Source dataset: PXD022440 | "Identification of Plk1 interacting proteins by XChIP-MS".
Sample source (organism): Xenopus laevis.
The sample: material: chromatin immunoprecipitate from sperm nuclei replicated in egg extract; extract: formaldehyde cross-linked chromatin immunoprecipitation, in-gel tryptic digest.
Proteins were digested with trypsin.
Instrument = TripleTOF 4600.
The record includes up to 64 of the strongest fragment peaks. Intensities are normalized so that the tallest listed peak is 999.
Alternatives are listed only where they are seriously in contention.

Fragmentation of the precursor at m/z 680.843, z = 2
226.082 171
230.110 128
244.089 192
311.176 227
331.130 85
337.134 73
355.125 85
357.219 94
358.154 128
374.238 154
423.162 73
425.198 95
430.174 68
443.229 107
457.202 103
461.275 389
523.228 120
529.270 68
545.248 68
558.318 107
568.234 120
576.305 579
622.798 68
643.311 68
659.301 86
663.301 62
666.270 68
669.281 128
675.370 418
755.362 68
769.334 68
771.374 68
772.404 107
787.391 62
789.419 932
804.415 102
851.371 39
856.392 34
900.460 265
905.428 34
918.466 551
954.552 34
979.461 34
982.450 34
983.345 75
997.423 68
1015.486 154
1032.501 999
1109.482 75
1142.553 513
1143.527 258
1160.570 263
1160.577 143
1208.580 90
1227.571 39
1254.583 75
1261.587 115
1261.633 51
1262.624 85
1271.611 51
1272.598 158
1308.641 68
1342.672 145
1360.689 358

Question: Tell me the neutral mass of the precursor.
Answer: Neutral mass: 1359.671 Da; formula: (m/z − 1.00728) × 2.

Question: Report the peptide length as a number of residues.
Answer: Peptide length = 12 residues.

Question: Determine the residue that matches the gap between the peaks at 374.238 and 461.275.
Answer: The residue mass of serine (S) is 87.032, which matches the gap of 87.037.

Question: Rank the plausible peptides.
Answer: {"VTQNENVDSQVK": "high"}

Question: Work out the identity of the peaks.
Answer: b3-18 311.176 | int(DSQ) 331.130 | y3-17 357.219 | y3 374.238 | b4 443.229 | y4 461.275 | y5 576.305 | y11-17^2 622.798 | b6-17 669.281 | y6 675.370 | y7-17 772.404 | y7 789.419 | y8-18 900.460 | y8 918.466 | y9-17 1015.486 | y9 1032.501 | y10-18 1142.553 | y10-17 1143.527 | y10 1160.570 | y11 1261.587 | prec 1360.689

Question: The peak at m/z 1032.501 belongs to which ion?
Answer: The ion at m/z 1032.501 is y9, corresponding to the last 9 residues (NENVDSQVK), charge 1+.